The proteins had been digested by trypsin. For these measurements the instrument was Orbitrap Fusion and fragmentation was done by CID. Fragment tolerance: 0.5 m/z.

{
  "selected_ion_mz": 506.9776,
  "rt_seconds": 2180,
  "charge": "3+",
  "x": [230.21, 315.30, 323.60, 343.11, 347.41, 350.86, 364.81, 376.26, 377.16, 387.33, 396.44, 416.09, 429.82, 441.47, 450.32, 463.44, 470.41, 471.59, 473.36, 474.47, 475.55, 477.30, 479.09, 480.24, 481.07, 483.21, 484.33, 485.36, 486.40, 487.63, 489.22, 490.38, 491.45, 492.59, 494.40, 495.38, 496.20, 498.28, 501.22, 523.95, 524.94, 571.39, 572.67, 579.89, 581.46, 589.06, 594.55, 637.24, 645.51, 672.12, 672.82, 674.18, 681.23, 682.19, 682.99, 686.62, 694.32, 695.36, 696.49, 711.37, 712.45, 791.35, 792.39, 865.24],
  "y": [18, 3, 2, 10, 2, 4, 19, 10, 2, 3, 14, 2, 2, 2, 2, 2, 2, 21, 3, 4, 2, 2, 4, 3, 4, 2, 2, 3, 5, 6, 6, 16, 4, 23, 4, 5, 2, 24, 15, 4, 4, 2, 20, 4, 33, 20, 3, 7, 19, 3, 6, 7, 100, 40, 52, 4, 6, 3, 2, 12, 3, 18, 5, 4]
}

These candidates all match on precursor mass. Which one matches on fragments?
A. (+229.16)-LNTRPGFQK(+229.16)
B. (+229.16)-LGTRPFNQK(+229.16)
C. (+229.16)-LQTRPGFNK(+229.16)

Choose C, (+229.16)-LQTRPGFNK(+229.16). Matches among the b and y ions: 5 for A, 5 for B and 15 for C.

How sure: 99%
Identified fragments: 572.67 = b(8)^2 | 589.06 = y(8)^2 | 364.81 = b(4)^2 | 791.35 = y(5) | 490.38 = y(2) | 501.22 = precursor-H2O^3 | 396.44 = y(5)^2 | 711.37 = b(4)-NH3 | 343.11 = b(1) | 376.26 = y(1) | 637.24 = y(3) | 694.32 = y(4) | 792.39 = y(5)+i | 491.45 = y(2)+i | 695.36 = y(4)+i | 315.30 = a(1) | 712.45 = b(4)-NH3+i | 377.16 = y(1)+i